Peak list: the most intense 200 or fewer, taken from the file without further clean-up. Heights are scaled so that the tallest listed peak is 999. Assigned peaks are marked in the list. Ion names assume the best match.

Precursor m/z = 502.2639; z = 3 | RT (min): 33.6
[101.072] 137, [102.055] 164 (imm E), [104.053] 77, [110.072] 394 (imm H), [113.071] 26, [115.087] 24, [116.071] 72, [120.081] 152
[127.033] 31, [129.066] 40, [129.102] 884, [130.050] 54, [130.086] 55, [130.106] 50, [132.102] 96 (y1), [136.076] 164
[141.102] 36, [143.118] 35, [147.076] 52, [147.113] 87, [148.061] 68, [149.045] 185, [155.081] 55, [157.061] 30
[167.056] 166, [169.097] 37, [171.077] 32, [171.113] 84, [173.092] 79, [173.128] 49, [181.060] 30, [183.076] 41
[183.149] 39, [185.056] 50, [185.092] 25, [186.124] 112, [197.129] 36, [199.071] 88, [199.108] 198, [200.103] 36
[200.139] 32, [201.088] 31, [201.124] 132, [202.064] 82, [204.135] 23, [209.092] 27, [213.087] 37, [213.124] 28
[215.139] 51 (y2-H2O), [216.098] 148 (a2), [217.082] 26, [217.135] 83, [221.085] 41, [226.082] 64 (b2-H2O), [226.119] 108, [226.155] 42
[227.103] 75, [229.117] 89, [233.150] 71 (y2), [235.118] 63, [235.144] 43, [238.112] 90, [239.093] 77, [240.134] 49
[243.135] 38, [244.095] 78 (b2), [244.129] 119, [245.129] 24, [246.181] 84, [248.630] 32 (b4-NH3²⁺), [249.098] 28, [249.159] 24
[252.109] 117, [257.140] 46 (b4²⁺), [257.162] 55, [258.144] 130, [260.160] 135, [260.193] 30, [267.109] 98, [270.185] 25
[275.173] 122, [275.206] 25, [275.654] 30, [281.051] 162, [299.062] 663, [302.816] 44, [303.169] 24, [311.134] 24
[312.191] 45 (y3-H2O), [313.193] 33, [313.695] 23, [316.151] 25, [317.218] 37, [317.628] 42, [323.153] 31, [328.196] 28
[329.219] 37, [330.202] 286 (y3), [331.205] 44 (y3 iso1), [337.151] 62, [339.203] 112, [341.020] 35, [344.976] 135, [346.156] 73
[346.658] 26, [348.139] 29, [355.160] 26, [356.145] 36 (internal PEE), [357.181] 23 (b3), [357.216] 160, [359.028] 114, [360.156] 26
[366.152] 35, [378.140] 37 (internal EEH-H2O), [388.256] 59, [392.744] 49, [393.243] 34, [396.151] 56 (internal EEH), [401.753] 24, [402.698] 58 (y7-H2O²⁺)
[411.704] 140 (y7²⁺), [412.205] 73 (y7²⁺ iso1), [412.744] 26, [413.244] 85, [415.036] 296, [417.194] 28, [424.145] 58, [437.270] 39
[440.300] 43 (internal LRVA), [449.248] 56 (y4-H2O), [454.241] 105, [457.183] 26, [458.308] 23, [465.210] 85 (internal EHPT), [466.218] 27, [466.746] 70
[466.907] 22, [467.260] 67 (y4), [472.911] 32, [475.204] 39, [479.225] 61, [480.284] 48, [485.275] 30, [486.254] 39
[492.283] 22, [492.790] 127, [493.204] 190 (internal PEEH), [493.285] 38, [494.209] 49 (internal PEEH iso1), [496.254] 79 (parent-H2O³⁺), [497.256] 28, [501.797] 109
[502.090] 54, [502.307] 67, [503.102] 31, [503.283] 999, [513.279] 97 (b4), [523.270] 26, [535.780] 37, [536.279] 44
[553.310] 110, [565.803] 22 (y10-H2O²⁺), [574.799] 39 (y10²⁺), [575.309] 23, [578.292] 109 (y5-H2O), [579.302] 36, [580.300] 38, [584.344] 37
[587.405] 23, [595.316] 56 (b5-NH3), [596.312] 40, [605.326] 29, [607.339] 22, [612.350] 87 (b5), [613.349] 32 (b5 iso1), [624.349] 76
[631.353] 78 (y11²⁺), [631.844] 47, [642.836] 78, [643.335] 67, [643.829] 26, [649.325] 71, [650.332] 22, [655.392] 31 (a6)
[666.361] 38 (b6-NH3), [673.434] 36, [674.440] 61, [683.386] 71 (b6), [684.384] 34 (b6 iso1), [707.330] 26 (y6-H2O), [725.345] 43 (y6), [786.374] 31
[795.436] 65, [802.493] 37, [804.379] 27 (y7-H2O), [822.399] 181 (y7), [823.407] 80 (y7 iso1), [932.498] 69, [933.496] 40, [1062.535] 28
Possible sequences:
- NELRVAPEEHPTL - 99%
Chemical formula: C65H105N19O22 | Intensity explained: 23% | Bonds covered: 10 of 12 | Protein: Skeletal muscle alpha-actin (Q6TKP3) | Precursor neutral mass: 1503.770 Da

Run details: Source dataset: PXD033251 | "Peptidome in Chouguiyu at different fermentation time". Organism(s): Siniperca chuatsi. Conditions of this sample: material: fermented fish (Chouguiyu); treatment: spontaneous fermentation; time: 8 days fermentation; extract: peptide extract (0.01 M HCl, ethanol deproteinised). Protease: none. Acquired on Q Exactive HF with HCD.